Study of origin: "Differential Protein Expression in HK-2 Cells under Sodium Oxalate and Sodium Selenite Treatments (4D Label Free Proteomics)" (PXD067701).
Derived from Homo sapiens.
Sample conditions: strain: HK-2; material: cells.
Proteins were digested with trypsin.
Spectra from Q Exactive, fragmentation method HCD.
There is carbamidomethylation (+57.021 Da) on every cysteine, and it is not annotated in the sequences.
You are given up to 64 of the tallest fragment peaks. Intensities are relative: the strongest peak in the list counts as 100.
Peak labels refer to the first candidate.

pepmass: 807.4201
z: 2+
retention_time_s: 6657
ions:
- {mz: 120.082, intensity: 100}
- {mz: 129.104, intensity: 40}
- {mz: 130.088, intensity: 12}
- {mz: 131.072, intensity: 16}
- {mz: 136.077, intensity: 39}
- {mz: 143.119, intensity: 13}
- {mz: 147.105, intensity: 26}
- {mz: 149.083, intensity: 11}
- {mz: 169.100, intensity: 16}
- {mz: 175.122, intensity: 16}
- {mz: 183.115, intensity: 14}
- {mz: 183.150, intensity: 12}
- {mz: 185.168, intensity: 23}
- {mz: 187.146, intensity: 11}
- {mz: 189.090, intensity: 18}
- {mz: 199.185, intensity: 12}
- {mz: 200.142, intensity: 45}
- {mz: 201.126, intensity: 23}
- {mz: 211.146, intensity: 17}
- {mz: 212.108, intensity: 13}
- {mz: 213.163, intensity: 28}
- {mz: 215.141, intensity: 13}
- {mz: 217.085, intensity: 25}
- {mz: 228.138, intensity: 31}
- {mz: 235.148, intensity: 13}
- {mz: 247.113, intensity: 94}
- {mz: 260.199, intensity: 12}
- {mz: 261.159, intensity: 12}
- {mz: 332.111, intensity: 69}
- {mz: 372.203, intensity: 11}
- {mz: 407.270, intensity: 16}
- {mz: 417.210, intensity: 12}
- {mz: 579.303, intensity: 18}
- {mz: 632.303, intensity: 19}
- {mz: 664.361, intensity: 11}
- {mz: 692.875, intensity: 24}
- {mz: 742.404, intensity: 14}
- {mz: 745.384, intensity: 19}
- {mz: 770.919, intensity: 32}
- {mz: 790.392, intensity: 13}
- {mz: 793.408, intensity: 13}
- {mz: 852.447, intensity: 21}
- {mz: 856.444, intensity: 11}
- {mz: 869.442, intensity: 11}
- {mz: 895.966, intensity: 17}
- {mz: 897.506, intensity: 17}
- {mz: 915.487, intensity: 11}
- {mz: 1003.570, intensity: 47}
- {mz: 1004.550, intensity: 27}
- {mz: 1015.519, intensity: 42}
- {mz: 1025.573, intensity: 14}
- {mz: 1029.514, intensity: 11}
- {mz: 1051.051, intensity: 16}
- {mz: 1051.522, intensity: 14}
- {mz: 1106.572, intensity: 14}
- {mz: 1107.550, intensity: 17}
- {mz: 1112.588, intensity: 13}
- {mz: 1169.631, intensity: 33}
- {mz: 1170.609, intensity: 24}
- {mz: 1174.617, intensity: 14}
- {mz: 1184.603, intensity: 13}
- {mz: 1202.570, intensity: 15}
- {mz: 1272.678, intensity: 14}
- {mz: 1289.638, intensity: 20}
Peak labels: 120.082 (imm F) | 129.104 (y1-18) | 130.088 (y1-17) | 189.090 (a2) | 217.085 (b2) | 260.199 (y2) | 332.111 (b3) | 407.270 (y3) | 897.506 (y7) | 1025.573 (y8) | 1112.588 (y9) | 1169.631 (y10)
Match: SEDLGSQFTEIFIK
Probability: 99%
Chemical formula: C73H112N16O25; Monoisotopic mass: 1612.7985 Da; Mass error: +16.8 ppm; Backbone bonds with an ion: 8 of 13; Protein: General vesicular transport factor p115 (USO1, O60763); Position in protein: 106-119; Organism: Homo sapiens; Measured neutral mass: 1612.826 Da